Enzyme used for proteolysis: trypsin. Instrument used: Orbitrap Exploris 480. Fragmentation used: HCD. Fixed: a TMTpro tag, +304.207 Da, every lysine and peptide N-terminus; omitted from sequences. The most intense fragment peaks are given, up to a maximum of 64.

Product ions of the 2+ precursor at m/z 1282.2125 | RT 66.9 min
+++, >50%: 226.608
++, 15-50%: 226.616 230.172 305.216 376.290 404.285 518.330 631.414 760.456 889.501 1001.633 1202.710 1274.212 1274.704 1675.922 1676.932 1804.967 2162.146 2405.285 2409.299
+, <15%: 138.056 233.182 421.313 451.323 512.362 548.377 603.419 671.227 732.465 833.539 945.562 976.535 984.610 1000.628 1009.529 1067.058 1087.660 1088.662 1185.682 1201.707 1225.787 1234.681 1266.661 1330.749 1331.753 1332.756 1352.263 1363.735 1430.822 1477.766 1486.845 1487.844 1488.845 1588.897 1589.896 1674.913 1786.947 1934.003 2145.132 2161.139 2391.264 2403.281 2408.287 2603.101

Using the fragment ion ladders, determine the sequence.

The 2+ precursor at m/z 1282.2125 corresponds to a neutral mass of 2562.410 Da.

The y-ion series, read from the C-terminus, with a start of 19.018 (water plus a proton):
y1 451.323: +432.305 = K(+304.21)
y2 548.377: +97.054 = P
y(n) 1000.628: +452.251 = residues left unassigned
y(n) 1087.660: +87.032 = S
y(n) 1201.707: +114.047 = N
y(n) 1330.749: +129.042 = E
y(n) 1486.845: +156.096 = a mass that would fit R, or G + V
y(n) 1674.913: +188.068 = a mass that would fit G + M, or S + T
Remaining mass between the last y ion and MH+: 888.50 = residues left unassigned

Take a proton (1.007) as the start and read the b series from the N-terminus:
b1 404.285: +403.278 = V with the terminal +304.21
b2 518.330: +114.045 = N
b3 631.414: +113.084 = L/I
b4 760.456: +129.042 = E
b5 889.501: +129.045 = E
b6 976.535: +87.034 = S

The complement of y 1486.845 lies 101.05 from b 976.535: T

From these steps alone: VNLEEST<gap 156.096>ENS<gap 452.251>PK. L = Leu or Ile.

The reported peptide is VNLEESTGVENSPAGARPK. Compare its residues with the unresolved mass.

156.096 = GV (calculated 156.090)
452.251 = PAGAR (calculated 452.250)
Total: 2562.390 Da calculated, 2562.410 Da from the precursor.

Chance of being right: 0.99
Interpreted peaks:
- intact tag, 305.22
- a1, 376.29
- b1, 404.29
- y1, 451.32
- b2, 518.33
- y2, 548.38
- a3, 603.42
- b3, 631.41
- a4, 732.47
- b4, 760.46
- b5, 889.50
- b6, 976.54
- y7, 1000.63
- y8, 1087.66
- y8 isotope, 1088.66
- y9, 1201.71
- y10, 1330.75
- y10 isotope, 1331.75
- y10 2nd isotope, 1332.76
- y12, 1486.85
- y14, 1674.91
- y15-NH3, 1786.95